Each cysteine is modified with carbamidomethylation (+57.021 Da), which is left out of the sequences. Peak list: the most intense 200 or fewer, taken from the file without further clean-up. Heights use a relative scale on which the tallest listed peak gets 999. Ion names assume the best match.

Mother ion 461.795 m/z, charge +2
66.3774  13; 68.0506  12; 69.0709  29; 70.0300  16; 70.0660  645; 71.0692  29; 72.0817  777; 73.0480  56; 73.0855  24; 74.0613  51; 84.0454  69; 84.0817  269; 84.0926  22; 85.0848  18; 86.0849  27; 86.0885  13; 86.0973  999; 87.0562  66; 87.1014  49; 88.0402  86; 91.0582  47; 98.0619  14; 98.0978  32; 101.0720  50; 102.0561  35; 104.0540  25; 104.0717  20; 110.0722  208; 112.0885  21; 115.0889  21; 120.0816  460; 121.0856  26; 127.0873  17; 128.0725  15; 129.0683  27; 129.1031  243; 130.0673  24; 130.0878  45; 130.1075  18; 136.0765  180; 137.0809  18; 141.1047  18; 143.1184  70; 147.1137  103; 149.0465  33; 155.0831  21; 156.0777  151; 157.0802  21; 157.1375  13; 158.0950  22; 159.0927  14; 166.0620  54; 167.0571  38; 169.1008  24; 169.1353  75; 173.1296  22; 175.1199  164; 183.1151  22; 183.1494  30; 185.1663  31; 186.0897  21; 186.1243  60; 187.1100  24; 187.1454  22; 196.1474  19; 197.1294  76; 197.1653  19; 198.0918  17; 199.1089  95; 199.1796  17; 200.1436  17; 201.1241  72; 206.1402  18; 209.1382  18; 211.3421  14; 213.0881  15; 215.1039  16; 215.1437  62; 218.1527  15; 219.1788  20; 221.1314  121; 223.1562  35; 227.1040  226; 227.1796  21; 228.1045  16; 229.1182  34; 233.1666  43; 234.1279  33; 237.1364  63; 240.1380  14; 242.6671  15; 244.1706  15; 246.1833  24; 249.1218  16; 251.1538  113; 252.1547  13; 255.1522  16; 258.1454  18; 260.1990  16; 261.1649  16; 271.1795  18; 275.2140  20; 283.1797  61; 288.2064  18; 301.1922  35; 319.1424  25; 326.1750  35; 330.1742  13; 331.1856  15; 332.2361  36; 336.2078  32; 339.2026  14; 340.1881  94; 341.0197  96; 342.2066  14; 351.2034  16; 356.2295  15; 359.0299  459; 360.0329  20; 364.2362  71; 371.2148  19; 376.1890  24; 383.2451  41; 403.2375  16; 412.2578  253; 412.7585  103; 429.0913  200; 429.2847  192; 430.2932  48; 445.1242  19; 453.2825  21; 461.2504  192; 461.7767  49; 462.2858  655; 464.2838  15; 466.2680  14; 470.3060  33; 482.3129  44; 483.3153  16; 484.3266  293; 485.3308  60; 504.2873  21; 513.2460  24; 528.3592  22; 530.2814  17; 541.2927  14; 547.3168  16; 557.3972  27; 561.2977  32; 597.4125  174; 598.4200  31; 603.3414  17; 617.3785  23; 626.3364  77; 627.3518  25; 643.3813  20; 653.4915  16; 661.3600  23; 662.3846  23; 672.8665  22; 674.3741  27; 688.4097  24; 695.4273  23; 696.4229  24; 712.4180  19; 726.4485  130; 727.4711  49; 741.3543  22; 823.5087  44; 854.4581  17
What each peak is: [(70.0660, "Imm-P"), (71.0692, "Imm-P isotope"), (72.0817, "Imm-V"), (73.0855, "Imm-V isotope"), (84.0454, "Imm-E-H2O"), (86.0973, "Imm-L/I"), (87.1014, "Imm-L/I isotope"), (102.0561, "Imm-E"), (112.0885, "Imm-R-NH3"), (158.0950, "y1-NH3"), (169.1353, "a2"), (175.1199, "y1"), (197.1294, "b2"), (242.6671, "y4++"), (271.1795, "y2-NH3"), (288.2064, "y2"), (326.1750, "b3"), (340.1881, "int. PEL"), (412.2578, "y7++"), (412.7585, "y7++ isotope"), (453.2825, "p-NH3++"), (484.3266, "y4"), (485.3308, "y4 isotope"), (597.4125, "y5"), (598.4200, "y5 isotope"), (726.4485, "y6"), (823.5087, "y7")]
Best hit: VPELPVIR
P(correct): 99%
Modified residues: none
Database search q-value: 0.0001
Organism: Homo sapiens
Measured neutral mass: 921.575 Da
Order not fixed by the main ion series: P5-V6

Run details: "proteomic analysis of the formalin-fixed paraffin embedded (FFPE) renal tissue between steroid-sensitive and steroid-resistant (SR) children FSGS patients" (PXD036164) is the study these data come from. Sample: Homo sapiens. Sample conditions: material: kidney biopsy, formalin-fixed paraffin-embedded; clinical group: focal segmental glomerulosclerosis (children). Proteins were digested with trypsin. The measurements used Q Exactive HF as the mass spectrometer and HCD for fragmentation.